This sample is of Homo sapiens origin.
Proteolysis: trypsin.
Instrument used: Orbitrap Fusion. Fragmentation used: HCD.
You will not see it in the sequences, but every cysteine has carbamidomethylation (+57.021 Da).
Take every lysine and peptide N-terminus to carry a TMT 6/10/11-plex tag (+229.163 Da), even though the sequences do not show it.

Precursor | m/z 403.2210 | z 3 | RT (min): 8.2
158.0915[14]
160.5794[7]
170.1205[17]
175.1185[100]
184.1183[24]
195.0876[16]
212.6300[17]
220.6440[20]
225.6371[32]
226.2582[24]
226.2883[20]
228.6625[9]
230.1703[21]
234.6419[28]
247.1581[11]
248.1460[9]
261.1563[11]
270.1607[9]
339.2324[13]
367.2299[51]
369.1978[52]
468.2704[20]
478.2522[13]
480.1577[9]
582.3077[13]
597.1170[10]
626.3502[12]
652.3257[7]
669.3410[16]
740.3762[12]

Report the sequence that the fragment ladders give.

Converting the precursor at m/z 403.2210 (3+) to neutral mass gives 1206.641 Da.

From the C-terminus, the y series, with water plus one proton (19.018) as its origin:
y1 175.1185: +156.1007 = R
y3 369.1978: +194.0793 = maybe G + H; order not shown
y5 582.3077: +213.1099 = maybe G + R, or N + V; order not shown
y6 669.3410: +87.0333 = S
Remaining mass between the last y ion and MH+: 538.31 = a stretch that the mass alone does not identify

Starting from a proton (1.007), the b series reads from the N-terminus:
b1 367.2299: +366.2226 = H with the terminal +229.16
b2 468.2704: +101.0405 = T
b4 626.3502: +158.0798 = maybe A + S, or G + T; order not shown
b5 740.3762: +114.0260 = N

Joining the ladders at b 468.2704 and y 669.3410: 71.04 = A
Joining the ladders at b 740.3762 and y 369.1978: 99.08 = V

Result: HTASNV[194.0793]R, incomplete where a mass is shown.

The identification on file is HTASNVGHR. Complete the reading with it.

194.0793 Da is GH, whose residues add up to 194.080.
The peptide's calculated mass is 1206.642 Da.

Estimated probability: 99%
Peak annotations:
| m/z | ion |
|---|---|
| 158.0915 | y1-17 |
| 175.1185 | y1 |
| 184.1183 | b1(2+) |
| 195.0876 | GH internal |
| 225.6371 | b2-18(2+) |
| 230.1703 | whole tag |
| 234.6419 | b2(2+) |
| 261.1563 | b3-18(2+) |
| 270.1607 | b3(2+) |
| 339.2324 | a1 |
| 367.2299 | b1 |
| 369.1978 | y3 |
| 468.2704 | b2 |
| 582.3077 | y5 |
| 626.3502 | b4 |
| 652.3257 | y6-17 |
| 669.3410 | y6 |
| 740.3762 | b5 |